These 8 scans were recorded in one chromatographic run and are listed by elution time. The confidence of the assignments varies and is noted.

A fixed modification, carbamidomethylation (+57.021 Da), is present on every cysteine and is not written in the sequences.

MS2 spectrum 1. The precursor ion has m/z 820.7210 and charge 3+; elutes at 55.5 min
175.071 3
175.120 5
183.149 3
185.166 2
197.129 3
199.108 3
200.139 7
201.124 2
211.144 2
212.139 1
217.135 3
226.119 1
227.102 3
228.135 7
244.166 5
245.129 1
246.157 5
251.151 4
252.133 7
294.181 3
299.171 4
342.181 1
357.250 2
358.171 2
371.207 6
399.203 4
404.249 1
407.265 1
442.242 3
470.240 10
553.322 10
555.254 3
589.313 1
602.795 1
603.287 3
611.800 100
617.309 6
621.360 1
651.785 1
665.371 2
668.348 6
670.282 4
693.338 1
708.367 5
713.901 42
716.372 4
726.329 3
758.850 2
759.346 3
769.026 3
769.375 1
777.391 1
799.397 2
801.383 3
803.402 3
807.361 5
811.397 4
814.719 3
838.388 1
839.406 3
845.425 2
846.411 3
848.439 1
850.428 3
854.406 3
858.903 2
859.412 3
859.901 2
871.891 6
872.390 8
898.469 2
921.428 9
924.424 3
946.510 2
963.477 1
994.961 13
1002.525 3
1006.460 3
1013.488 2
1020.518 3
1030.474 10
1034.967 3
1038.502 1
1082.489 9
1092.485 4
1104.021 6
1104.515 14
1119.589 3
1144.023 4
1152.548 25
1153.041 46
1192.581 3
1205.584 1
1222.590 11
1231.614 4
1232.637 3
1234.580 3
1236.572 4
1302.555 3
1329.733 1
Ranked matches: {"GPPFAFVEFEDPRDADDAVHAR at M+2": "very high"}
Protein: RRM domain-containing protein (PSYICH_LOCUS3405, A0A9P0CNZ3)
Location: 45-66
Precursor neutral mass: 2459.141 Da (M+2 peak)
Explained peaks:
- y1, 175.12
- y2, 246.16
- y5, 553.32
- y6, 668.35
- y8, 854.41
- y11, 1222.59
- y11²⁺, 611.80
- y14²⁺, 807.36
- y15²⁺, 871.89
- y16²⁺, 921.43
- y17²⁺, 994.96
- y18²⁺, 1030.47
- y19²⁺, 1104.02
- y20²⁺, 1152.55
- b3, 252.13
- b4, 399.20
- b5, 470.24
- b6, 617.31
- b7, 716.37
- b8, 845.43
- b11, 1236.57
- b15²⁺, 838.39
- y11-NH3, 1205.58
- y11-H2O²⁺, 602.80
- y11-NH3²⁺, 603.29
- y20-NH3²⁺, 1144.02
- a4, 371.21
- a6, 589.31
- int(PF-CO), 217.14
- int(PF), 245.13
- int(PPF), 342.18
- int(PRDAD), 555.25
- int(PRDADD), 670.28
- y15²⁺ iso1, 872.39
- y19²⁺ iso1, 1104.52
- y20²⁺ iso1, 1153.04

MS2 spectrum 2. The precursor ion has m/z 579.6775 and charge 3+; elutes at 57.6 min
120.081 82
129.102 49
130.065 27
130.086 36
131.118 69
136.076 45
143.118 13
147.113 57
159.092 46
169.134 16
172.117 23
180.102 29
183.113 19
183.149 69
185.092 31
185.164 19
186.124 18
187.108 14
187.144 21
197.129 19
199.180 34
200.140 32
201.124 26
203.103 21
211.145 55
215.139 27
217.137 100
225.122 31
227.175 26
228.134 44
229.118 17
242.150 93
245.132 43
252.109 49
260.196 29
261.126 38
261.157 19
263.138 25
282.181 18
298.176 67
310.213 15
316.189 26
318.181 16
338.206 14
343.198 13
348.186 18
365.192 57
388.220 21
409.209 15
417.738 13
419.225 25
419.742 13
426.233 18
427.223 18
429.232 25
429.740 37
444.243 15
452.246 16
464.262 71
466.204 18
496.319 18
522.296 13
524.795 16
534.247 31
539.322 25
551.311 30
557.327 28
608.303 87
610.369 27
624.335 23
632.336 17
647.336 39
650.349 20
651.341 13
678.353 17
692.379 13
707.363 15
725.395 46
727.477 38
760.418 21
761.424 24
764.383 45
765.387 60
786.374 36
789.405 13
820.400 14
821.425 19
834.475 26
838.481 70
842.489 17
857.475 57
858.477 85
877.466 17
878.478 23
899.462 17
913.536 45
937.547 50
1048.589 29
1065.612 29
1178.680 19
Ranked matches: {"IQTTLLQVLDNHVIK at M+2": "very high"}
Protein: Large ribosomal subunit protein uL3m (PSYICH_LOCUS9645, A0A9P0D3H6)
Location: 121-135
Precursor neutral mass: 1736.011 Da (M+2 peak)
Explained peaks:
- y1, 147.11
- y2, 260.20
- y4, 496.32
- y5, 610.37
- y6, 725.40
- y7, 838.48
- y7²⁺, 419.74
- y8, 937.55
- y9, 1065.61
- y10, 1178.68
- b2, 242.15
- b3, 343.20
- b4, 444.24
- b5, 557.33
- y1-H2O, 129.10
- y1-NH3, 130.09
- y9-NH3, 1048.59
- y9-NH3²⁺, 524.80
- b2-NH3, 225.12
- b4-H2O, 426.23
- b4-NH3, 427.22
- b5-H2O, 539.32
- int(TTL-H2O), 298.18
- int(TTL), 316.19
- int(NHVI), 464.26
- int(DNHV), 466.20

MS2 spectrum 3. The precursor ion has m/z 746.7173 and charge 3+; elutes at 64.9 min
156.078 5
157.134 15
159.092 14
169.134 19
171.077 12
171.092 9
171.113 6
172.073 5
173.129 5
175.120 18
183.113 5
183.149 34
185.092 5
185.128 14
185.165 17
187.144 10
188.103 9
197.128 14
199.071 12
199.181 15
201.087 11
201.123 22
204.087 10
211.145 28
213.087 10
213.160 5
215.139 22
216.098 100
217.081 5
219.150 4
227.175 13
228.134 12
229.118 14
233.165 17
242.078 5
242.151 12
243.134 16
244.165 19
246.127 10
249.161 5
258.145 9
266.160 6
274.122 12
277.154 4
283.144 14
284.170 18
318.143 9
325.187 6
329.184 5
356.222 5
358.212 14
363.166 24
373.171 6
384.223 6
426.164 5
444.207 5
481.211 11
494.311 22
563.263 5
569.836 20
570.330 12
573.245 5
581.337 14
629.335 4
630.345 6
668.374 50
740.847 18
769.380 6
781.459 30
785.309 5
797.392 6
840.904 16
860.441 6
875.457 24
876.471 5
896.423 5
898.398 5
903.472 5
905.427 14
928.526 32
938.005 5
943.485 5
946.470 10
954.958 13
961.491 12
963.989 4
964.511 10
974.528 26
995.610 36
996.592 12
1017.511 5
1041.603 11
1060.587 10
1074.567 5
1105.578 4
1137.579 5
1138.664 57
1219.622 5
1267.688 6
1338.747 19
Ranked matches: {"TNFYDSGIAEPLFISSPIHK at M+2": "very high"}
Protein: N-sulfoglucosamine sulfohydrolase (PSYICH_LOCUS7952, A0A9P0CWP3)
Location: 282-301
Precursor neutral mass: 2237.130 Da (M+2 peak)
Explained peaks:
- y2, 284.17
- y4, 494.31
- y5, 581.34
- y6, 668.37
- y7, 781.46
- y8, 928.53
- y9, 1041.60
- y10, 1138.66
- y10²⁺, 569.84
- y11, 1267.69
- y12, 1338.75
- b2, 216.10
- b3, 363.17
- b7, 785.31
- b8, 898.40
- y2-H2O, 266.16
- b2-NH3, 199.07
- a2, 188.10
- int(GIA), 242.15
- int(SGI), 258.15
- int(SGIA), 329.18
- int(PLF), 358.21
- int(DSGI), 373.17
- int(FYD), 426.16

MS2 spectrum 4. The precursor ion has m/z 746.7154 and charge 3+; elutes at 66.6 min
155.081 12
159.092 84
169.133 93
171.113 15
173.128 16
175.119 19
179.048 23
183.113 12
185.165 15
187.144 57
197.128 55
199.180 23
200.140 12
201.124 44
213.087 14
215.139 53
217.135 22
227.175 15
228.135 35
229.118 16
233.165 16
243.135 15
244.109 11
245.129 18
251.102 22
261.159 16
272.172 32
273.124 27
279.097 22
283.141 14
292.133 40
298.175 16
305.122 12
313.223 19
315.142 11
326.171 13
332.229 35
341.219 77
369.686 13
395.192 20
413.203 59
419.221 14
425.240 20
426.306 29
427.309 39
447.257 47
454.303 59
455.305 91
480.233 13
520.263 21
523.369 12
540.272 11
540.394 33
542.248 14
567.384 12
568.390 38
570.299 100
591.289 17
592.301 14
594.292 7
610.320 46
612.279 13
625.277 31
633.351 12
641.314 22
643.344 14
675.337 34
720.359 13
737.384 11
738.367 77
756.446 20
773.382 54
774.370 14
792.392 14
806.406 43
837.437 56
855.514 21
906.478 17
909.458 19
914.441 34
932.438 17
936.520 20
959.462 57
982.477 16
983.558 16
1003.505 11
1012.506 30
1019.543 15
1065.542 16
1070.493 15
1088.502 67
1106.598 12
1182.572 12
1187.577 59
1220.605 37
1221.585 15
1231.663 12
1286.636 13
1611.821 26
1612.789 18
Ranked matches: {"LTPVTDPDLVVEWYYN(+0.98)GKK": "very high"}
Precursor error: -0.5 ppm
Protein: Titin (PSYICH_LOCUS13344, A0A9P0D1M7)
Location: 3268-3286
Precursor neutral mass: 2237.124 Da
Explained peaks:
- y3, 332.23
- y4, 447.26
- y5, 610.32
- y6, 773.38
- y7, 959.46
- y7²⁺, 480.23
- y8, 1088.50
- y9, 1187.58
- y9²⁺, 594.29
- y10, 1286.64
- y13²⁺, 806.41
- y15²⁺, 914.44
- y17²⁺, 1012.51
- y17³⁺, 675.34
- b2, 215.14
- y8-H2O, 1070.49
- y17-H2O²⁺, 1003.51
- b2-H2O, 197.13
- a2, 187.14
- int(TPV), 298.18
- int(PDL), 326.17
- int(PVTD), 413.20
- int(PDLV), 425.24
- imm. W, 159.09

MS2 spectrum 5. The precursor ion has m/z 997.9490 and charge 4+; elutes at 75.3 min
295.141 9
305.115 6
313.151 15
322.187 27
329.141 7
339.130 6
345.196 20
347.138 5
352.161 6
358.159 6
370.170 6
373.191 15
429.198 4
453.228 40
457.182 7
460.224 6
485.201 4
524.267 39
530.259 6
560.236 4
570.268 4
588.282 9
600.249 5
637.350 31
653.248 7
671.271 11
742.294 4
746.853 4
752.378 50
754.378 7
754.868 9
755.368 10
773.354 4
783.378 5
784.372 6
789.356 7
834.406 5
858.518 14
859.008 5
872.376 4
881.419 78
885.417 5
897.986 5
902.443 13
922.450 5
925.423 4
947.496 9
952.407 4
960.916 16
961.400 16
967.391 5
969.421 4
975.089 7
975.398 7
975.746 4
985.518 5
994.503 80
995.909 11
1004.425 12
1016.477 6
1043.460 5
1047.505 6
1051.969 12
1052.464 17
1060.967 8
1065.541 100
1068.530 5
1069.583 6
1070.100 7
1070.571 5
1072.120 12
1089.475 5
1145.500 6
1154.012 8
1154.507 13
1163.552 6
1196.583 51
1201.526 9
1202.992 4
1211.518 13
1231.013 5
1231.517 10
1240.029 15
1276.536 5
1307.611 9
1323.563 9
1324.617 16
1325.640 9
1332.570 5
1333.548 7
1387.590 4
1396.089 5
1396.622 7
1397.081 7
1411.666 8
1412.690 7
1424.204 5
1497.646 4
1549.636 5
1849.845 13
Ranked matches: {"MGAISQSNINFCGSHCGVSIGEDGPSQMALEDLAMFR at M+2": "very high"}
Protein: transketolase (PSYICH_LOCUS14143, A0A9P0DD90)
Location: 401-437
Precursor neutral mass: 3987.767 Da (M+2 peak)
Explained peaks:
- y2, 322.19
- y3, 453.23
- y4, 524.27
- y5, 637.35
- y6, 752.38
- y7, 881.42
- y8, 994.50
- y9, 1065.54
- y10, 1196.58
- y12, 1411.67
- y13²⁺, 754.87
- y14²⁺, 783.38
- b4, 373.19
- b5, 460.22
- b6, 588.28
- b8, 789.36
- b9, 902.44
- b10, 1016.48
- b11, 1163.55
- b18²⁺, 960.92
- b19²⁺, 1004.43
- b20²⁺, 1060.97
- b21²⁺, 1089.48
- b22²⁺, 1154.01
- b23²⁺, 1211.52
- b24²⁺, 1240.03
- b27²⁺, 1396.09
- y11-NH3, 1307.61
- b6-H2O, 570.27
- b9-NH3, 885.42
- b18-NH3²⁺, 952.41
- b19-NH3²⁺, 995.91
- b20-H2O²⁺, 1051.97
- b20-NH3²⁺, 1052.46
- b22-NH3²⁺, 1145.50
- b23-NH3²⁺, 1202.99
- b24-H2O²⁺, 1231.01
- b24-NH3²⁺, 1231.52
- b27-NH3²⁺, 1387.59
- a4, 345.20
- int(PSQ-H2O), 295.14
- int(PSQ), 313.15
- int(SQM), 347.14
- int(LED), 358.16
- int(GPSQ), 370.17
- int(ALED), 429.20
- y13²⁺ iso1, 755.37
- b22²⁺ iso1, 1154.51

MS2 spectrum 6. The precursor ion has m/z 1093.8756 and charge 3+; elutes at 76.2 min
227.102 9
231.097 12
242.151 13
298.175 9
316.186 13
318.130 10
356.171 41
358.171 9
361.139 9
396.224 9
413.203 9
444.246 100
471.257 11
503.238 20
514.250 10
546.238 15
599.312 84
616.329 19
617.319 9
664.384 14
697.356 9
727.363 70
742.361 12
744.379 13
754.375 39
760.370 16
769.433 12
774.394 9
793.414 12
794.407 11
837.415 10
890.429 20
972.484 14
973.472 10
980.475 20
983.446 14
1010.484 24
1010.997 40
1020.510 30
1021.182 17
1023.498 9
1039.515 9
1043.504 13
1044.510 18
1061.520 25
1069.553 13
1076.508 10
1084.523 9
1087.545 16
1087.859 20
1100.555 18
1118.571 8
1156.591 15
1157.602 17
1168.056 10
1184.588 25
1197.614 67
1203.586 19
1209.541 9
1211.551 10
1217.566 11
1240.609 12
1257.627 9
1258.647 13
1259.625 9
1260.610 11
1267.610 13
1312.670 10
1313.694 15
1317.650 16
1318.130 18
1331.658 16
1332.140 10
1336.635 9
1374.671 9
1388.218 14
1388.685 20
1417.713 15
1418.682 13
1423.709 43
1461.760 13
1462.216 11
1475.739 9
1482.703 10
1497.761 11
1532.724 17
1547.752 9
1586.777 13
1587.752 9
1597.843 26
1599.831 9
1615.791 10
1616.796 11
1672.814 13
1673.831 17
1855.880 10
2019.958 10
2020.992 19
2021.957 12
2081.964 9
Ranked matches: {"FAHFLQNNAITPFNDAYKDYIEYLVNR at M+3": "low", "FAHFLQNNAITPFN(+0.98)DAYKDYIEYLVNR at M+2": "low"}
Either deamidation, or the instrument picked a heavier isotope.
Protein: DUF8206 domain-containing protein (PSYICH_LOCUS11019, A0A9P0CYN2)
Location: 495-521
Precursor neutral mass: 3278.605 Da (M+3 peak)
Explained peaks (top candidate):
- y5, 664.38
- y6, 793.41
- y8, 1069.55
- y9, 1184.59
- y10, 1312.67
- y11, 1475.74
- y16, 2019.96
- y16²⁺, 1010.48
- b3, 356.17
- b4, 503.24
- b5, 616.33
- b6, 744.38
- b8, 972.48
- b9, 1043.50
- b10, 1156.59
- b11, 1257.63
- b14, 1615.79
- b6-NH3, 727.36
- b11-NH3, 1240.61
- b13-H2O²⁺, 742.36
- b9 iso1, 1044.51
- b10 iso1, 1157.60
- b14 iso1, 1616.80

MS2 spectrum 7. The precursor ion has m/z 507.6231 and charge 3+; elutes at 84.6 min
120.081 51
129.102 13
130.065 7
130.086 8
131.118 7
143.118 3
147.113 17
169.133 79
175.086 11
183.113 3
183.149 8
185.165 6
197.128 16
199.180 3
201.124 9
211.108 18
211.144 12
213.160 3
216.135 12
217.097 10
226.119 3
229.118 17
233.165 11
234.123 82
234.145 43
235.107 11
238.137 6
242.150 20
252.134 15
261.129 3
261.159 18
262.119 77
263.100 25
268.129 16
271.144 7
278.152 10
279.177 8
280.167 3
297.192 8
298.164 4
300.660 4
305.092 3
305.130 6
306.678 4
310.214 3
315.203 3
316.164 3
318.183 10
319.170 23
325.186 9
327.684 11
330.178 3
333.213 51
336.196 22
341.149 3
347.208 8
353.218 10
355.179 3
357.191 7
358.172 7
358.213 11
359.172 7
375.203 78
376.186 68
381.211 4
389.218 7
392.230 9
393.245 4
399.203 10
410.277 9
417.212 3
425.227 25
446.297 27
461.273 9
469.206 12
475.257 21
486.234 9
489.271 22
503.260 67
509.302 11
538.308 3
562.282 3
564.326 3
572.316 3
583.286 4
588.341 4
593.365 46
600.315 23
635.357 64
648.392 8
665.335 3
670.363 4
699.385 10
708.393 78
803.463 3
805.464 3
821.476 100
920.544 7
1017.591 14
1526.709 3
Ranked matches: unknown
Precursor neutral mass: 1519.847 Da

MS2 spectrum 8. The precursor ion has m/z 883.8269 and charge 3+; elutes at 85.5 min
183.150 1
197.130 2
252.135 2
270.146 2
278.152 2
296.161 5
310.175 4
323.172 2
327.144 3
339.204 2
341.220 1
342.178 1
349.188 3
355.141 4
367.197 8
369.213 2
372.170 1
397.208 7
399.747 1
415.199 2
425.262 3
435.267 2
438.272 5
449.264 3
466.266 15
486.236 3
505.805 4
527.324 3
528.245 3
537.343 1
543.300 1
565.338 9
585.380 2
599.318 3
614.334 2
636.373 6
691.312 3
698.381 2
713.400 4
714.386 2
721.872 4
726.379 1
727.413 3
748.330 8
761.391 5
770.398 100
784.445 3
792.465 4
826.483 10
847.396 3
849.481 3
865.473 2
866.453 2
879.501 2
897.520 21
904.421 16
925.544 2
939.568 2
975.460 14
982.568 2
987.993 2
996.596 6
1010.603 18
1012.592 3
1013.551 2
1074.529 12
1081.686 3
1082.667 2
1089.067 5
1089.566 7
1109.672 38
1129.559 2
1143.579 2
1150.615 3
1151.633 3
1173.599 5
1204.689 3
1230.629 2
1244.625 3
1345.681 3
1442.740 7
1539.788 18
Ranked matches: {"LGIKDWLALVPPTAVVAGVGYMSYK at M+1": "very high"}
Protein: CDGSH iron-sulfur domain-containing protein 2 homologue (PSYICH_LOCUS2289, A0A9P0CHN1)
Location: 31-55
Precursor neutral mass: 2648.459 Da (M+1 peak)
Explained peaks:
- y2, 310.18
- y3, 397.21
- y4, 528.25
- y5, 691.31
- y6, 748.33
- y7, 847.40
- y8, 904.42
- y9, 975.46
- y10, 1074.53
- y11, 1173.60
- y12, 1244.63
- y13, 1345.68
- y14, 1442.74
- y14²⁺, 721.87
- y15, 1539.79
- y15²⁺, 770.40
- b5, 527.32
- b6, 713.40
- b7, 826.48
- b8, 897.52
- b8²⁺, 449.26
- b9, 1010.60
- b9²⁺, 505.81
- b10, 1109.67
- y7-H2O²⁺, 415.20
- y15-H2O²⁺, 761.39
- b8-H2O, 879.50
- int(VP), 197.13
- int(PTA-H2O), 252.14
- int(PTA), 270.15
- int(PPT-H2O), 278.15
- int(PPT), 296.16
- int(AVVA), 341.22
- int(PPTA), 367.20
- int(PTAV), 369.21
- int(PPTAV), 466.27
- int(DWLA), 486.24
- int(PPTAVV), 565.34

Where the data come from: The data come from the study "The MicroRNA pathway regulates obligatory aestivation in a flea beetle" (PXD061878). Species of origin: Psylliodes chrysocephalus. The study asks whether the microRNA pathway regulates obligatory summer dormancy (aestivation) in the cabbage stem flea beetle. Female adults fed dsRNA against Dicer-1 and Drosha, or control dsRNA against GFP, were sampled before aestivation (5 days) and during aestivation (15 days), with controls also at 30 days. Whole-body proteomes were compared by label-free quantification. Experimental condition: material: whole body, adult females (pool of 4). The enzyme used for digestion was trypsin. Instrument and fragmentation method: Q Exactive, HCD.